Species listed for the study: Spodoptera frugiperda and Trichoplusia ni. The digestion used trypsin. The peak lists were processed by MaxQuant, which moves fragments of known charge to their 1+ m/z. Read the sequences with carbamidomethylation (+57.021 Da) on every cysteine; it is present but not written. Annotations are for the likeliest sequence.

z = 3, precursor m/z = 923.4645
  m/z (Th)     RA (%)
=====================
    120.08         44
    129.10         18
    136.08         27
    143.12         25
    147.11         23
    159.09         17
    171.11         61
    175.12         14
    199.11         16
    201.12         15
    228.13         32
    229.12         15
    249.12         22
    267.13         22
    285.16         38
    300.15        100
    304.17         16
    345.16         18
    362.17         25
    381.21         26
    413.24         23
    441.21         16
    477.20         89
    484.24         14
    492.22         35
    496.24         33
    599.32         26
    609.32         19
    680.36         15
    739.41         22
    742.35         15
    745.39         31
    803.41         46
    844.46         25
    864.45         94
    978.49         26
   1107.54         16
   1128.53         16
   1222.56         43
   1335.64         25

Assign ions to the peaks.
- y1, 147.11
- y3, 381.21
- y4, 496.24
- y5, 609.32
- y6, 680.36
- y8, 864.45
- y9, 978.49
- y10, 1107.54
- y11, 1222.56
- y12, 1335.64
- b2, 228.13
- b3, 285.16
- b7, 745.39
- b8, 844.46
- y1-H2O, 129.10
- PT-CO internal, 171.11
- PT internal, 199.11
- DI-CO internal, 201.12
- DI internal, 229.12
- ALD internal, 300.15
- GVF internal, 304.17
- FVD internal, 362.17
- PTYD internal, 477.20
- PSALD internal, 484.24
- imm. F, 120.08
- imm. Y, 136.08

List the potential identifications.
VQGVFVDVPTYDILDENPSALDSFK
Est. probability: 0.99
Next best: -